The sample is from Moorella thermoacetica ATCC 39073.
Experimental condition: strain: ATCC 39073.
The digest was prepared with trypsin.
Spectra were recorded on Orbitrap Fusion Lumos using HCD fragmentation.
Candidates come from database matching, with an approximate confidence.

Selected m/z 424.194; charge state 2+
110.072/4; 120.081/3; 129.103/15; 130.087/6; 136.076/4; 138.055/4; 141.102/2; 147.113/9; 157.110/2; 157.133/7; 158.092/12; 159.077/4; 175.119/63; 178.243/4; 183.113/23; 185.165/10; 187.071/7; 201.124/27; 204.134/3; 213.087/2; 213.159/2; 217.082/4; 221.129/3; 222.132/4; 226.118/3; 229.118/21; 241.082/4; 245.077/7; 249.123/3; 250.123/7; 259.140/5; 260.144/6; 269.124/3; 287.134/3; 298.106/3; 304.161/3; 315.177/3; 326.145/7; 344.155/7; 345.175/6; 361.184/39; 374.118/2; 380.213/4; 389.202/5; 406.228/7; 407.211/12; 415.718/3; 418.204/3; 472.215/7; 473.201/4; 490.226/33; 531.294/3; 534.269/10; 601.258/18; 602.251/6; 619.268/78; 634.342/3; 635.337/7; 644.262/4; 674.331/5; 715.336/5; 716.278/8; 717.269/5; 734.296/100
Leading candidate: LDEEGER
Estimated confidence: 99%
Modified residues: none; Monoisotopic mass: 846.3719 Da; Explained intensity: 65%; Cleavages seen: 6 of 6; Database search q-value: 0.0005; Precursor neutral mass: 846.373 Da
Peak assignments: 157.11 (y1-H2O), 158.09 (y1-NH3), 159.08 (internal-EG-CO), 175.12 (y1), 187.07 (internal-EG), 201.12 (a2), 217.08 (internal-DE-CO), 229.12 (b2), 245.08 (internal-DE), 287.13 (y2-NH3), 304.16 (y2), 344.16 (y3-NH3), 361.18 (y3), 374.12 (internal-DEE), 472.22 (y4-H2O), 473.20 (y4-NH3), 490.23 (y4), 601.26 (y5-H2O), 619.27 (y5), 717.27 (y6-NH3), 734.30 (y6)